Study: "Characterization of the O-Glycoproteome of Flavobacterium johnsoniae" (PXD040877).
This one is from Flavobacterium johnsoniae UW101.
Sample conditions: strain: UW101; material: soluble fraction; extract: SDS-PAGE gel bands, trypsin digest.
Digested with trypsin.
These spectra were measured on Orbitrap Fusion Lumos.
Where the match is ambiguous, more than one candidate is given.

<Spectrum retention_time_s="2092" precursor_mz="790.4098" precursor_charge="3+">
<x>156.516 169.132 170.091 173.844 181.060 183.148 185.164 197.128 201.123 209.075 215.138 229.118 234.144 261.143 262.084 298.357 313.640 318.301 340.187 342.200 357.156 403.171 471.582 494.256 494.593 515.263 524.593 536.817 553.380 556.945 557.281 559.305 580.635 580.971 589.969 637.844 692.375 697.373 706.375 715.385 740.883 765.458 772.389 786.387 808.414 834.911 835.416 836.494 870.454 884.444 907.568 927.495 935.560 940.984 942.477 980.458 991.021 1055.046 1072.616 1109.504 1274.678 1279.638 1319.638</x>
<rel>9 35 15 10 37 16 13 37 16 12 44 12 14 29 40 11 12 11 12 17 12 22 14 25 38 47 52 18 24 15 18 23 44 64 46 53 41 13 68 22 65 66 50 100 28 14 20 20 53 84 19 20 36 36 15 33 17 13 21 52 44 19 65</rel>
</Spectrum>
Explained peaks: 261.143 y2, 342.200 internal LVE, 357.156 internal C(cam)PV, 536.817 b10++, 553.380 b5, 637.844 b12++, 697.373 b13-H2O++, 706.375 b13++, 765.458 b7, 786.387 b14++, 834.911 b15++, 835.416 b15++ isotope, 836.494 b8, 884.444 b16++, 907.568 a9, 935.560 b9, 940.984 b17++, 1055.046 b19++, 1072.616 b10, 1274.678 b12
Putative peptide: RAVILPDAVHSDHC(cam)PVLVEIE (confidence 99%)
Modified residues: carbamidomethylation on C14; Chemical formula: C104H169N29O32S; Precursor error: -5.6 ppm; Matched intensity: 36%; Bonds covered: 12 of 20; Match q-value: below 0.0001; From protein: Exodeoxyribonuclease III Xth (Fjoh_0832, A5FLQ0); Residues: 233-253; Protein's organism: Flavobacterium johnsoniae; Neutral mass: 2368.208 Da